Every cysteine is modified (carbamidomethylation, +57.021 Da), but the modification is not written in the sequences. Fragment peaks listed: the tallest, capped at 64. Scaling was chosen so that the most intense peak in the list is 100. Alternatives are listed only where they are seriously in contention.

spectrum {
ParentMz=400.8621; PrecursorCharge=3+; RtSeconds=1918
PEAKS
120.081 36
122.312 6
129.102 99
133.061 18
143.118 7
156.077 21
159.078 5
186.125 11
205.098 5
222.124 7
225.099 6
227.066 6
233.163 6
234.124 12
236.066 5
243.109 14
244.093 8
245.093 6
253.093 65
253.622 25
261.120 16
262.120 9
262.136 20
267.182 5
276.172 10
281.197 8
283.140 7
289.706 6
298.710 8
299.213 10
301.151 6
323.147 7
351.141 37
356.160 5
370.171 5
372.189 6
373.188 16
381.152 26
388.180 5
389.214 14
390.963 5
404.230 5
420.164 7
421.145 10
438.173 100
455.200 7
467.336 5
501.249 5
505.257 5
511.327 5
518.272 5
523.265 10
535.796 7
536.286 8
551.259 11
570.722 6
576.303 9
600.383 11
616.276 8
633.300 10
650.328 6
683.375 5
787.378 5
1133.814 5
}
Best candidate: DHQGINFKQN [0.99]
Modified residues: none
Elemental formula: C51H77N17O17
Monoisotopic mass: 1199.5683 Da
Precursor mass error: -3.2 ppm
Share of listed intensity explained: 49%
Cleavages seen: 8 of 9
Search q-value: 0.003
Observed mass: 1199.564 Da
Residues the ladder does not order: D1-H2
Fragment assignments: 438.173 is b4; 253.093 is b2; 120.081 is imm(F); 381.152 is b3; 133.061 is y1; 261.120 is y2; 243.109 is y2-H2O; 389.214 is y3; 234.124 is internal NF-CO; 551.259 is b5; 276.172 is internal FK; 523.265 is a5; 633.300 is y5-NH3; 421.145 is b4-NH3; 262.120 is internal NF; 244.093 is y2-NH3; 536.286 is y4; 420.164 is b4-H2O; 323.147 is internal HQG; 372.189 is y3-NH3; 650.328 is y5; 225.099 is a2; 404.230 is internal FKQ; 518.272 is y4-H2O

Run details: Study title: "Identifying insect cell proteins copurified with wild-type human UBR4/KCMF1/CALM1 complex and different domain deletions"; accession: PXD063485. Derived from Trichoplusia ni. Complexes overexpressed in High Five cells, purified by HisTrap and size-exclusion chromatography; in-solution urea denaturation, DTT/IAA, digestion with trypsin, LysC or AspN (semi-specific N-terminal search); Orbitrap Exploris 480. Conditions of this sample: strain: High Five cells; material: purified recombinant human UBR4/KCMF1/CALM1 complex with copurified insect proteins; extract: HisTrap affinity and size-exclusion purification. The protease here was Asp-N. Mass spectrometer: Orbitrap Exploris 480. Fragmentation method: HCD.